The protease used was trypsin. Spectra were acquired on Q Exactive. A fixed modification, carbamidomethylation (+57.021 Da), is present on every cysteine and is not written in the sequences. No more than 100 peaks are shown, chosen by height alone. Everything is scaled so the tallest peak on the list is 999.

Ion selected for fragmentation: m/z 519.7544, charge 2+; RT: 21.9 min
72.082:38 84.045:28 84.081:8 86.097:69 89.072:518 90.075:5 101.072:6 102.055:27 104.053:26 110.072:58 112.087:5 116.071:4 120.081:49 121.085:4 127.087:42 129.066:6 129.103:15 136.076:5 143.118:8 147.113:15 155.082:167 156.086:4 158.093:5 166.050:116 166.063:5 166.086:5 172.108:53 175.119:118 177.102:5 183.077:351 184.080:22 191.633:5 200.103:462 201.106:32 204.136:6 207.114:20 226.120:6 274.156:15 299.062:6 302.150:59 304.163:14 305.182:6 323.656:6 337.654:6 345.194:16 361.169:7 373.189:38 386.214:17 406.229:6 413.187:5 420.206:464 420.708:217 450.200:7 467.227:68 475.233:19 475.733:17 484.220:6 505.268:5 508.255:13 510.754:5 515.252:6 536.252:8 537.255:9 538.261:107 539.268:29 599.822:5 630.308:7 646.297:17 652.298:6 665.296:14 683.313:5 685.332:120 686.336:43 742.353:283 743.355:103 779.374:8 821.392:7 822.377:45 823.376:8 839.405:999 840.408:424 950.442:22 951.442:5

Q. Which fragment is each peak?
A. 84.045 is E-H2O immonium, 101.072 is Q immonium, 102.055 is E immonium, 112.087 is R-NH3 immonium, 120.081 is F immonium, 121.085 is F immonium M+1, 127.087 is int(PG-CO), 136.076 is Y immonium, 155.082 is int(PG), 156.086 is int(PG) M+1, 158.093 is y1-NH3, 172.108 is a2, 175.119 is y1, 183.077 is b2-NH3, 184.080 is b2-NH3 M+1, 200.103 is b2, 201.106 is b2 M+1, 226.120 is int(QP), 302.150 is int(PGF), 304.163 is y2, 373.189 is int(PGFA), 420.206 is y7^2+, 420.708 is y7^2+ M+1, 450.200 is y3-NH3, 467.227 is y3, 475.233 is y8-H2O^2+, 475.733 is y8-H2O^2+ M+1, 510.754 is prec-H2O^2+, 536.252 is int(PGFAY), 538.261 is y4, 539.268 is y4 M+1, 665.296 is int(PGFAYE), 685.332 is y5, 686.336 is y5 M+1, 742.353 is y6, 743.355 is y6 M+1, 821.392 is y7-H2O, 822.377 is y7-NH3, 823.376 is y7-NH3 M+1, 839.405 is y7, 840.408 is y7 M+1, 950.442 is y8-NH3, 951.442 is y8-NH3 M+1

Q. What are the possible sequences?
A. AQPGFAYER
Confidence: 0.99

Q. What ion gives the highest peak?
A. m/z 839.405 is y7: the last 7 residues (PGFAYER), charge 1+.

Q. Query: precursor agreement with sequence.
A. The expected m/z is 519.7538, making the error +1.2 ppm.

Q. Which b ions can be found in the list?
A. b2.